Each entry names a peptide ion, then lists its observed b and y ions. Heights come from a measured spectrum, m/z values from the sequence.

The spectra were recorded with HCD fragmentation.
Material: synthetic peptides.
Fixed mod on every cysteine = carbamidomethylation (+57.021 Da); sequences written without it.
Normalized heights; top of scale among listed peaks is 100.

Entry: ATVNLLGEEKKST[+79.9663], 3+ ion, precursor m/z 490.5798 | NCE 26
    173.092:28 (b(2))
    272.160:1 (b(3))
    287.064:3 (y(2))
    336.652:2 (y(5)^2+)
    415.159:3 (y(3))
    429.684:9 (y(7)^2+)
    486.226:21 (y(8)^2+)
    499.287:4 (b(5))
    542.768:22 (y(9)^2+)
    592.338:2 (b(11)^2+)
    599.789:76 (y(10)^2+)
    649.324:100 (y(11)^2+)
    672.296:3 (y(5))
    699.847:24 (y(12)^2+)
    801.339:2 (y(6))
    858.360:25 (y(7))
    971.445:13 (y(8))
    1084.529:2 (y(9))

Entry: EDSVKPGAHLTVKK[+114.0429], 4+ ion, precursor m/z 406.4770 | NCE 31
    197.127:4 (y(4)^3+)
    245.077:20 (b(2))
    261.156:30 (y(1))
    332.109:9 (b(3))
    389.251:32 (y(2))
    398.244:11 (y(10)^3+)
    420.259:22 (y(6)^2+)
    454.917:10 (b(13)^3+)
    455.777:60 (y(7)^2+)
    460.277:18 (y(12)^3+)
    461.225:7 (b(9)^2+)
    484.288:14 (y(8)^2+)
    488.319:19 (y(3))
    498.619:16 (y(13)^3+)
    532.814:100 (y(9)^2+)
    559.272:43 (b(5))
    589.367:42 (y(4))
    596.862:38 (y(10)^2+)
    681.872:23 (b(13)^2+)
    702.451:24 (y(5))
    784.384:5 (b(8))
    910.547:8 (y(7))

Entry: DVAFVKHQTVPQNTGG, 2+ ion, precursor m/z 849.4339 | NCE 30
    215.103:8 (b(2))
    286.140:14 (b(3))
    348.151:8 (y(4))
    433.208:11 (b(4))
    532.277:6 (b(5))
    573.263:100 (y(6))
    672.331:4 (y(7))
    706.868:5 (y(13)^2+)
    732.883:8 (b(13)^2+)
    783.407:8 (b(14)^2+)
    925.489:5 (b(8))
    1026.537:8 (b(9))
    1125.605:70 (b(10))

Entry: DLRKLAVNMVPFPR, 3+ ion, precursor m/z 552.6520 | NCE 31
    175.119:3 (y(1))
    229.118:2 (b(2))
    258.650:12 (y(4)^2+)
    272.172:4 (y(2))
    398.756:4 (b(7)^2+)
    419.240:2 (y(3))
    455.777:4 (b(8)^2+)
    516.293:100 (y(4))
    521.297:11 (b(9)^2+)
    570.832:7 (b(10)^2+)
    615.361:10 (y(5))
    626.398:2 (b(5))
    697.436:4 (b(6))
    746.402:6 (y(6))
    796.504:5 (b(7))
    860.445:6 (y(7))
    910.547:2 (b(8))
    1041.587:2 (b(9))
    1140.656:2 (b(10))